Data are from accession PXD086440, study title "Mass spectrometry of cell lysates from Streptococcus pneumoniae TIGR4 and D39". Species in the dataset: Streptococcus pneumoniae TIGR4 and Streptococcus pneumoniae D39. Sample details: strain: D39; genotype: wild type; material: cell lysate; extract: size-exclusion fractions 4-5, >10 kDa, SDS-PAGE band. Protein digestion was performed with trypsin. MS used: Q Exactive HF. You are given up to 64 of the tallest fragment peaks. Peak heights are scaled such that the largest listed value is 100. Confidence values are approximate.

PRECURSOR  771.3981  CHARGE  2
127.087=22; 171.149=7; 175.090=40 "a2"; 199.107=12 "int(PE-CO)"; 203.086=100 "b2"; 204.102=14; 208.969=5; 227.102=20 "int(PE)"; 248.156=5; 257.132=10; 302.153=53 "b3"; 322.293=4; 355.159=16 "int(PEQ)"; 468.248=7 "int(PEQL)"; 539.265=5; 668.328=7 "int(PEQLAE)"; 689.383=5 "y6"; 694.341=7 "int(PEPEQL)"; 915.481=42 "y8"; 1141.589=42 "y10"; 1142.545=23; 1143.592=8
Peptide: AMVVPEPEQLAETK
Est. probability: 90%
PTMs: none
Monoisotopic mass: 1540.7807 Da
Mass error: +0.6 ppm
Cleavages seen: 5 of 13
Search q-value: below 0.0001
From protein: Pneumococcal surface protein A (pspA, A0A0H2ZMX6)
Precursor neutral mass: 1540.782 Da